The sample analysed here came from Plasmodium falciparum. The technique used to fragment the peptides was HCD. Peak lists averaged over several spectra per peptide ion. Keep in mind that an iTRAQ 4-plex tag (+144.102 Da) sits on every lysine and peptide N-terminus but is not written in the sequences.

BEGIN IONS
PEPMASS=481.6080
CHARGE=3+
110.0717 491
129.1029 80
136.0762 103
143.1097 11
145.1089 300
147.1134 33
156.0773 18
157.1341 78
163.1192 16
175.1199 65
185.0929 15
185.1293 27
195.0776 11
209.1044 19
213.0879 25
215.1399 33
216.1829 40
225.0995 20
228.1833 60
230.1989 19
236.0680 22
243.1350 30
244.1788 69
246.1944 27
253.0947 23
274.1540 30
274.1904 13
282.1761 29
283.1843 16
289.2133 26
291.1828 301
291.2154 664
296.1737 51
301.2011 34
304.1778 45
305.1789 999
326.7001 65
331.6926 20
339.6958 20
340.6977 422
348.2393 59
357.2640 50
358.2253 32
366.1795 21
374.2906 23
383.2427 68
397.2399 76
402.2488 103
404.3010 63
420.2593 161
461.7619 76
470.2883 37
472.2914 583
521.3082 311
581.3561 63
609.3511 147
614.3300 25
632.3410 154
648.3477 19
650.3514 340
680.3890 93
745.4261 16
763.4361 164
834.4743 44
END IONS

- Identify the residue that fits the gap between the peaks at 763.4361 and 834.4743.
  The separation is 71.0382, consistent with alanine (A) at residue mass 71.0371.

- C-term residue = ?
  It is lysine (K).

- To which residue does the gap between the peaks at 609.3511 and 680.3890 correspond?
  Difference 71.0379, in line with alanine (A) (residue mass 71.0371).

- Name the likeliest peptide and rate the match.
  1. VIDHAIETEK	near certain, 99%

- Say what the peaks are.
  110.0717: imm(H), 145.1089: intact tag, 157.1341: internal AI-CO, 185.1293: internal AI, 209.1044: internal HA, 215.1399: internal IE-CO, 216.1829: a1, 225.0995: internal DH-CO, 243.1350: internal IE, 244.1788: b1, 253.0947: internal DH, 274.1904: y1-NH3, 291.2154: y1, 296.1737: b4-H2O^2, 305.1789: b4^2, 331.6926: b5-H2O^2, 340.6977: b5^2, 357.2640: b2, 366.1795: internal IDH, 397.2399: b6^2, 402.2488: y2-H2O, 420.2593: y2, 461.7619: b7^2, 472.2914: b3, 521.3082: y3, 581.3561: a4, 609.3511: b4, 632.3410: y4-H2O, 650.3514: y4, 680.3890: b5, 745.4261: y5-H2O, 763.4361: y5, 834.4743: y6

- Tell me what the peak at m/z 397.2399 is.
  The ion b6^2 accounts for m/z 397.2399: the first 6 residues (VIDHAI), charge 2+.

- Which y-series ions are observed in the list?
  y1, y2, y3, y4, y5 and y6.

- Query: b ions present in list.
  b1, b2, b3, b4, b5, b6 and b7.